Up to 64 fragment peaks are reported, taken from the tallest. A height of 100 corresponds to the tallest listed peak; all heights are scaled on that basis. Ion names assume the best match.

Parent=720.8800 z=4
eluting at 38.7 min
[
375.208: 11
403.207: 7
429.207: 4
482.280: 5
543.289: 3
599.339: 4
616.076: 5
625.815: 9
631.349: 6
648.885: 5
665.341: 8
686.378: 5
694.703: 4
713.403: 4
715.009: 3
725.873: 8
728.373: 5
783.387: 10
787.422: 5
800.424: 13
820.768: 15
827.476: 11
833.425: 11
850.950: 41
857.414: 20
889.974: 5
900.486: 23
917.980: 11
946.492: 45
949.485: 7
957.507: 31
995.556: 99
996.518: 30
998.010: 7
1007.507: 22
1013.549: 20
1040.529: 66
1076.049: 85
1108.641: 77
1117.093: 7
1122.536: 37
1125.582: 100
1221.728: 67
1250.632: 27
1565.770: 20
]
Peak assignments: 482.28 (y4), 686.38 (y6), 787.42 (y7), 1007.51 (y9), 1122.54 (y10), 1250.63 (y11), 625.82 (y11 2+), 725.87 (y13 2+), 1565.77 (y14), 783.39 (y14 2+), 917.98 (y17 2+), 946.49 (y18 2+), 1040.53 (y20 2+), 1076.05 (y21 2+), 1125.58 (y22 2+), 820.77 (y24 3+), 631.35 (b6), 957.51 (b20-NH3 2+)
Proposed sequence: YGTVPIVASTGGLVDTVKDGYTGFHIGR (99%)
Mods: none | Precursor error: +3.2 ppm | Cleavages seen: 14 of 27 | Precursor neutral mass: 2879.491 Da | Order not shown by the fragments: Y1-V4, P5-I6, S9-T10, G12-V14, T16-V17, G20-Y21, G23-F24, H25-R28

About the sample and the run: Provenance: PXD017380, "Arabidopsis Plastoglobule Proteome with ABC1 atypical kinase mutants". Species sampled: Arabidopsis thaliana. Conditions of this sample: strain: Col-0; time: 2.5 weeks growth; medium: soil, 16 hour photoperiod. Proteolysis: trypsin. Acquired on Q Exactive.